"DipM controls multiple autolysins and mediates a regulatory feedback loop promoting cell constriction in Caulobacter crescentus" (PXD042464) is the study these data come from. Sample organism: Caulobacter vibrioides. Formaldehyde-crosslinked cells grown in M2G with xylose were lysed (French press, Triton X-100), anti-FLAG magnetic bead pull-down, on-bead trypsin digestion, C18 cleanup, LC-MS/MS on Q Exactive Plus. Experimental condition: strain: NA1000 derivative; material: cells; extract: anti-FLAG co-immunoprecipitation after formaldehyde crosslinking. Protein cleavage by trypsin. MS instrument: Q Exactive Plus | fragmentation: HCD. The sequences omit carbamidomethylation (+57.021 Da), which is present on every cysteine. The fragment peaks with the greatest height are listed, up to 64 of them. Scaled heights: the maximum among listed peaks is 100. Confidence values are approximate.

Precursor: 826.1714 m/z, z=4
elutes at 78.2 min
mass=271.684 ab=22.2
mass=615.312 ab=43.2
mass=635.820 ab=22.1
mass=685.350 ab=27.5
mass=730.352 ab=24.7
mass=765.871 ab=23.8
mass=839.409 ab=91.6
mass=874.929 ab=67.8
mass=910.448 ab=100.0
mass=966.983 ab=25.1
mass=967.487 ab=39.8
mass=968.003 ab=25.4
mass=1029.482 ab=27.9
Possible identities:
- TRPEDLSTELQVLAAFATEPGWRPEAFNR: 90%
Modified residues: none; Mass error: +1.1 ppm; Protein's organism: Caulobacter vibrioides
Fragment assignments:
615.312 → y10 2+
635.820 → b11 2+
685.350 → b12 2+
730.352 → y12 2+
765.871 → y13 2+
839.409 → y14 2+
874.929 → y15 2+
910.448 → y16 2+
966.983 → y17 2+
967.487 → y17 2+ 13C
1029.482 → b9